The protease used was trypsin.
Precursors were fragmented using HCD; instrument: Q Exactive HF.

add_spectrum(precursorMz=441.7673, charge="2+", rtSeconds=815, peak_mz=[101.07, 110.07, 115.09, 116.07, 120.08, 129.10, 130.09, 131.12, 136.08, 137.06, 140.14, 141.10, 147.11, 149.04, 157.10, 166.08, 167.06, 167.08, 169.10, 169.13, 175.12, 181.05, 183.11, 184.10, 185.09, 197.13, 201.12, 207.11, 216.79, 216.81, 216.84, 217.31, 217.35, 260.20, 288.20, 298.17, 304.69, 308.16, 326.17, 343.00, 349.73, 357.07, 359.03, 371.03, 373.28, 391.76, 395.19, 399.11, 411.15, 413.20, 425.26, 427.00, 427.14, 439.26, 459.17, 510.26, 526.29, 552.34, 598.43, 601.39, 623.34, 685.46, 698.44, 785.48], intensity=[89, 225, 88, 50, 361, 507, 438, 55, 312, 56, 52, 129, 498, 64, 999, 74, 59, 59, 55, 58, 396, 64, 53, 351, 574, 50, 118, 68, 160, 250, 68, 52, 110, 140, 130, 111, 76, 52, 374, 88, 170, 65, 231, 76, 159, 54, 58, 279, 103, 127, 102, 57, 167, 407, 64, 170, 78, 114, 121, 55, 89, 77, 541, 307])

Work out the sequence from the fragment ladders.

The precursor's neutral mass is 881.520 Da, given m/z 441.7673 and charge 2+.

Reading from the C-terminal end, the y series starts at water plus a proton (19.018):
y1 147.11: +128.09 = K
y2 260.20: +113.09 = L/I
y3 373.28: +113.08 = L/I
y 601.39: +228.11 = a gap, perhaps D + L/I, or E + V, or M + P
y 698.44: +97.05 = P
y 785.48: +87.04 = S
Last y -> MH+ (whole peptide): 97.05 = P

The b ions, taken from the N-terminus, build up from a proton (1.007):
b2 185.09: +184.08 = a gap, perhaps P + S
b 510.26: +325.17 = a gap (residues unknown)
b 623.34: +113.08 = L/I
Delta (MH+ - H2O - last b): 241.18 = a gap, perhaps K + L/I

From these steps alone: PSP<gap 228.11>LLK. Mass does not tell L from I, so L stands for either.

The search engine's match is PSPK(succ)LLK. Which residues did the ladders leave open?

228.11 Da is K(succ), whose residues add up to 228.111.
Its calculated mass is 881.522 Da, and the precursor gives 881.520.

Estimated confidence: 90%
Peak labels:
y1 147.11
y2 260.20
y3 373.28
y4 601.39
y5 698.44
y5++ 349.73
y6 785.48
b2 185.09
b4 510.26
b5 623.34
y1-H2O 129.10
y1-NH3 130.09
b2-H2O 167.08
a2 157.10
SPK(succ)-H2O internal 395.19
SPK(succ) internal 413.20
PK(succ)L internal 439.26
SPK(succ)L internal 526.29
PK(succ)LL internal 552.34